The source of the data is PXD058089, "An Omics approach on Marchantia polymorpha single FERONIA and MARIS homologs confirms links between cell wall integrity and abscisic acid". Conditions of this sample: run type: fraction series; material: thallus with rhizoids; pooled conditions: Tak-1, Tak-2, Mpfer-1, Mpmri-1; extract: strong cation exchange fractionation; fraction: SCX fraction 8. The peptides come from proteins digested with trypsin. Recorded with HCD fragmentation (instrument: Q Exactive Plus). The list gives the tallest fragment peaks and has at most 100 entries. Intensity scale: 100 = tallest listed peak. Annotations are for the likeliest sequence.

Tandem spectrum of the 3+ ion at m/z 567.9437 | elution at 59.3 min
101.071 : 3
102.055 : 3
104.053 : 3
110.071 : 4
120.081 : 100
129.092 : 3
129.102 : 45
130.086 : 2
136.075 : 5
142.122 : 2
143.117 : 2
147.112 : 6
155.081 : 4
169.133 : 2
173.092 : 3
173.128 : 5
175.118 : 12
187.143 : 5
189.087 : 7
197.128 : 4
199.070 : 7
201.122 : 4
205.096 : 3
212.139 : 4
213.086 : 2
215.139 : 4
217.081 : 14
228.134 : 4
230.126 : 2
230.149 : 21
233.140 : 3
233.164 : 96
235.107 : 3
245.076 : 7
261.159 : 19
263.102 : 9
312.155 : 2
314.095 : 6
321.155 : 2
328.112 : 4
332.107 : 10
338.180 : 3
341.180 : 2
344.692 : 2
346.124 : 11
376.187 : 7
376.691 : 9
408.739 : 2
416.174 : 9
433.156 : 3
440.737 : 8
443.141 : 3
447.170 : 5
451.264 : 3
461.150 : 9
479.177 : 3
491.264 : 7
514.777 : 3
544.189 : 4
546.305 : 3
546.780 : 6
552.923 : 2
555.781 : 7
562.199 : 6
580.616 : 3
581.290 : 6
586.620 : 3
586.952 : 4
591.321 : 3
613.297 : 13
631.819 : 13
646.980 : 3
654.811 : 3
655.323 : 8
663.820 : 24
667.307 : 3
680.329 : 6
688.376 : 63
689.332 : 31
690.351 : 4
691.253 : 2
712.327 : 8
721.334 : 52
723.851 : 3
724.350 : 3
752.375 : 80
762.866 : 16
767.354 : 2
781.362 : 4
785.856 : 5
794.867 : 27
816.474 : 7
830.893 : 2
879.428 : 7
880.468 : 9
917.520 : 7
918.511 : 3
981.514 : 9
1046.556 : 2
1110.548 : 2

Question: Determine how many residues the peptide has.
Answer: It has 14 residues.

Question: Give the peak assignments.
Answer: {"y1+ +R": 175.12, "y2+ +Y": 338.18, "y3+ +I": 451.26, "y5+ +GM[+15.9949]": 655.32, "y6+ +P": 752.38, "y6++": 376.69, "y7+ +K": 880.47, "y7++": 440.74, "y8+ +T": 981.51, "y8++": 491.26, "y9+ +E": 1110.55, "y9++": 555.78, "y10++ +D": 613.30, "y11++ +T": 663.82, "y12++ +D": 721.33, "y13++ +F": 794.87, "b2+ +LF": 261.16, "b3+ +D": 376.19, "y2-NH3+": 321.16, "y5-CH4SO+": 591.32, "y6-CH4SO+": 688.38, "y6-CH4SO++": 344.69, "y7-CH4SO+": 816.47, "y7-CH4SO++": 408.74, "y8-CH4SO+": 917.52, "y9-CH4SO+": 1046.56, "y9-H2O++": 546.78, "y11-CH4SO++": 631.82, "y11-H2O++": 654.81, "y12-CH4SO++": 689.33, "y12-H2O++": 712.33, "y13-CH4SO++": 762.87, "y13-H2O++": 785.86, "a2+": 233.16, "int(PG)": 155.08, "int(DT-CO)": 189.09, "int(DT-H2O)": 199.07, "int(TK-H2O)": 212.14, "int(DT)": 217.08, "int(TK)": 230.15, "int(FD-CO)": 235.11, "int(DE)": 245.08, "int(FD)": 263.10, "int(DTD-H2O)": 314.10, "int(TDE-H2O)": 328.11, "int(DTD)": 332.11, "int(TDE)": 346.12, "int(TDET)": 447.17, "int(DTDE)": 461.15, "int(FDTD)": 479.18, "E immonium": 102.06, "M immonium": 104.05, "F immonium": 120.08, "Y immonium": 136.08}

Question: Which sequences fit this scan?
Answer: LFDTDETKPGM[+15.9949]IYR
Match confidence: near certain
Also possible: nothing close

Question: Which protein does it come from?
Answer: SMP-30/Gluconolactonase/LRE-like region domain-containing protein (AXG93_4034s1000, A0A176WNF5), residues 122 to 135.

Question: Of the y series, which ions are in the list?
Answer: y1, y2, y3, y5, y6, y7, y8, y9, y10, y11, y12 and y13.

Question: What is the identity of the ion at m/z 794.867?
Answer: Assignment for m/z 794.867: y13++, i.e. the last 13 residues (FDTDETKPGMIYR), charge 2+.

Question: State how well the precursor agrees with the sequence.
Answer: The error is +0.8 ppm, given a calculated m/z of 567.9433.